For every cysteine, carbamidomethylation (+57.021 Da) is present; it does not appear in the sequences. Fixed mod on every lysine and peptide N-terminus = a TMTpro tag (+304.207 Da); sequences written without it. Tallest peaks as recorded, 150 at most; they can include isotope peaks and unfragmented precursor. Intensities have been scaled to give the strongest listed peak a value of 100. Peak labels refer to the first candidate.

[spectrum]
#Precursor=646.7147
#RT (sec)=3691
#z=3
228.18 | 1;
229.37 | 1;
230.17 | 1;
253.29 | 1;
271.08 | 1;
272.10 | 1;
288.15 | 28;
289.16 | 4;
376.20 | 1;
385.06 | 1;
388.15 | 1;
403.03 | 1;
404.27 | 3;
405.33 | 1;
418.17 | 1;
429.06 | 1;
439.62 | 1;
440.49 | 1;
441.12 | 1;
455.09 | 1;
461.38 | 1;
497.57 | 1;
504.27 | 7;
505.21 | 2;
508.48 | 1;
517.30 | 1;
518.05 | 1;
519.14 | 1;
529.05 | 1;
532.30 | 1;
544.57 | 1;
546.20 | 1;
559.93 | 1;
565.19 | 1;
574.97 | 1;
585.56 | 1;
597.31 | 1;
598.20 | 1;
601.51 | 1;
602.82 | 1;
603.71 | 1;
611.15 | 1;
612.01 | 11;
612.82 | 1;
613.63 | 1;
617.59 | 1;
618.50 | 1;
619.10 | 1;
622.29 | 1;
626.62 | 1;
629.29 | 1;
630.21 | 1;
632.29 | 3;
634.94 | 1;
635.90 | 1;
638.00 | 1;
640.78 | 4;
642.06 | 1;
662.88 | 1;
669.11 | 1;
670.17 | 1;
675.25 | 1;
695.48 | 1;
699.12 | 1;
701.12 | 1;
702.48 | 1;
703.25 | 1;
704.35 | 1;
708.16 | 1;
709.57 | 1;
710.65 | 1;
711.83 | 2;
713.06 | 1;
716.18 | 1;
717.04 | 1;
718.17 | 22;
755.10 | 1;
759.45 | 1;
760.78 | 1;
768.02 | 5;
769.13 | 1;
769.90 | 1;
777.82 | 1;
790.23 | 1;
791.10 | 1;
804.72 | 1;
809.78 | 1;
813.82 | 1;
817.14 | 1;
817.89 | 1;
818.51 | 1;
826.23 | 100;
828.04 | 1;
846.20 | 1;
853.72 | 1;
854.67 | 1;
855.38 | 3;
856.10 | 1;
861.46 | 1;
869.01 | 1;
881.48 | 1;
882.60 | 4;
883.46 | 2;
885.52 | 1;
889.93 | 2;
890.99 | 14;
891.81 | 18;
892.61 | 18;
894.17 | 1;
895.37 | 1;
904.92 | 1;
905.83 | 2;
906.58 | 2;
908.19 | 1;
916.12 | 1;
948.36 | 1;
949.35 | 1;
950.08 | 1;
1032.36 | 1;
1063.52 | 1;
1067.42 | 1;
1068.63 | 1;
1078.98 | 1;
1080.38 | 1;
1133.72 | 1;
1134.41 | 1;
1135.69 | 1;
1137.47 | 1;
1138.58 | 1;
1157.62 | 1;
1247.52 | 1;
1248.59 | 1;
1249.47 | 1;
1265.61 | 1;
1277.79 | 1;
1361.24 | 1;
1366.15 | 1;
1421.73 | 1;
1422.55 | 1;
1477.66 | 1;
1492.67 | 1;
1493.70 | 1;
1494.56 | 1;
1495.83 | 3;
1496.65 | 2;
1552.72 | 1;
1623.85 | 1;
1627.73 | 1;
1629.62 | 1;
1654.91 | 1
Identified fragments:
y2: 288.15
y4: 504.27
y10^2: 768.02
b1: 404.27
b5^2: 612.01
b7^2: 718.17
b9^2: 826.23
b10^2: 882.60
parent-18^3: 640.78
b1 isotope: 405.33
y4 isotope: 505.21
Peptide call: VLWSKPDTDLR (0.99)
Chemical formula: C76[13C]14H146N18[15N]4O24
Calculated mass: 1937.1231 Da
Matched intensity: 58%
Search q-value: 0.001
From protein: Titin (TTN, Q8WZ42)
Species: Homo sapiens
Termini: one end was not made by the enzyme

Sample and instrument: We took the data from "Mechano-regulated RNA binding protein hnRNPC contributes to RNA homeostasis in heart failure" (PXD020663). Taxon: Homo sapiens. The proteins were cleaved with trypsin. Instrument: Orbitrap Fusion Lumos; fragmentation: CID. Fragment tolerance: 0.5 m/z.